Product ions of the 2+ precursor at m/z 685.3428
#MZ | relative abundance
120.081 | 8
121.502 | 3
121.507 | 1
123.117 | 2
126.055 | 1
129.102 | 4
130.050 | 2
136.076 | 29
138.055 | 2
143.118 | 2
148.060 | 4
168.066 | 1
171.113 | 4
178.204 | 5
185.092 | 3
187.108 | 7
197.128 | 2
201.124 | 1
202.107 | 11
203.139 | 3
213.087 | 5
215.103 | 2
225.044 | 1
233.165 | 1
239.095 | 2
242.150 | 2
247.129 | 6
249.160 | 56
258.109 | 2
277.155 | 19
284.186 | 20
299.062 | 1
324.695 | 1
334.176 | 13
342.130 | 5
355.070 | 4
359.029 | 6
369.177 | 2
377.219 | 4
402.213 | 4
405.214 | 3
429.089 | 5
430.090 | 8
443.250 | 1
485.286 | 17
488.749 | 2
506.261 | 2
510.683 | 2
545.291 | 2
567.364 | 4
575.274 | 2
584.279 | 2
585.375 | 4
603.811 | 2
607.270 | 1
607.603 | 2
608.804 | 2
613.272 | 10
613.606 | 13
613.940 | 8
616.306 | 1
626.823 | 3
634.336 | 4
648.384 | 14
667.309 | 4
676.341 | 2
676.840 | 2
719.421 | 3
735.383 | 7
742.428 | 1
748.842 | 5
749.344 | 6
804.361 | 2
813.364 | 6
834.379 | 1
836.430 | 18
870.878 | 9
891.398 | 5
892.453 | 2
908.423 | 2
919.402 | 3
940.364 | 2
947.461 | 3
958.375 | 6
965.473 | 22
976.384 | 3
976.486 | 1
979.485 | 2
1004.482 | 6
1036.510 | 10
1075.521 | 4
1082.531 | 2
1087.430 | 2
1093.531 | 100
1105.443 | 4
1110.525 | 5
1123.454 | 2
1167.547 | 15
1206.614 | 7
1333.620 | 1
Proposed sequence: YLGAETTRSMGLA (almost certain)
Mods: none; Molecular formula: C58H96N16O20S; Monoisotopic mass: 1368.6708 Da; Explained intensity: 54%; Bond coverage: 11 of 12; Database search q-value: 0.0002; Source protein: Photosystem I iron-sulfur center (psaC, Q6YXQ2); Taxon: Physcomitrium patens; Precursor neutral mass: 1368.671 Da; Order not shown by the fragments: L12-A13
Peak labels: immonium Y 136.076 | int LG-28 143.118 | int LG 171.113 | y2 203.139 | y3-18 242.150 | a2 249.160 | int GAE 258.109 | b2 277.155 | b3 334.176 | a4 377.219 | b4 405.214 | b11-18^2+ 575.274 | b11^2+ 584.279 | y12^2+ 603.811 | y6 634.336 | parent-18^2+ 676.341 | parent-18^2+ iso1 676.840 | y7 735.383 | y8 836.430 | b8 892.453 | y9-18 947.461 | y9 965.473 | b9 979.485 | y10 1036.510 | y11-18 1075.521 | a10 1082.531 | y11 1093.531 | b10 1110.525 | b11 1167.547 | y12 1206.614

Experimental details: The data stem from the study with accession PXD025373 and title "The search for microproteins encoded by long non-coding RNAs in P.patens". The origin of the sample is Physcomitrium patens. Sample details: material: gametophore; extract: endogenous peptides. Protease digestion: not performed. Fragmentation: HCD; instrument: Q Exactive HF.